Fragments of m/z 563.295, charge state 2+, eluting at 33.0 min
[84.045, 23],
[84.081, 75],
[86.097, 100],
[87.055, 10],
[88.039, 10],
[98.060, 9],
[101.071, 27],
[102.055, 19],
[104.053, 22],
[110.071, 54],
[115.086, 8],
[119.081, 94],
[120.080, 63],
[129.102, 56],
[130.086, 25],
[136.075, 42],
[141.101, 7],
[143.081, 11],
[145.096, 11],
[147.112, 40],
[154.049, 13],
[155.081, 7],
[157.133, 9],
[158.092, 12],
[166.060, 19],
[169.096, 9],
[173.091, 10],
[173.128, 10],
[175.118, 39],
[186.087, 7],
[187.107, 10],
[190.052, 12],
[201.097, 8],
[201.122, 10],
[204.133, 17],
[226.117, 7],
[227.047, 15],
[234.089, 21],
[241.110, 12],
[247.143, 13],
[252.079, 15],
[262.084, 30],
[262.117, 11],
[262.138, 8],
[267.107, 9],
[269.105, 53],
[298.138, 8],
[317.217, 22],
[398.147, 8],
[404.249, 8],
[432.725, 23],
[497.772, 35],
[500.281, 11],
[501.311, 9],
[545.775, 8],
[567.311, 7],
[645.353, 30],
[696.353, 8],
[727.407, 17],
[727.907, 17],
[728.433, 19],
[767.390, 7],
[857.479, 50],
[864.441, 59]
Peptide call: MHENINIVR
ID confidence: near certain, 99%
Also possible: n/a
Chemical formula: C47H80N16O14S
Calculated monoisotopic mass: 1124.5761 Da
Share of listed intensity explained: 32%
Bonds covered: 5 of 8
From protein: Aconitate hydratase, mitochondrial (ACO2, A0A671VX76)
Protein positions: 102-110
Measured neutral mass: 1124.575 Da
Residues whose order the peaks leave open: N4-I5, N6-V8
Marked peaks:
ion	m/z
imm(E-H2O)	84.045
imm(L/I)	86.097
imm(N)	87.055
imm(E)	102.055
imm(M)	104.053
imm(H)	110.071
y1-NH3+	158.092
y1+	175.118
a2+	241.110
b2+	269.105
b3+	398.147
y8++	497.772
y4+	501.311
y6+	728.433
y7+	857.479

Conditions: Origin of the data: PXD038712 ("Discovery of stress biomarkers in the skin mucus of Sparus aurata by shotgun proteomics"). Biological source: Sparus aurata. Digestion: trypsin. Measured on Q Exactive.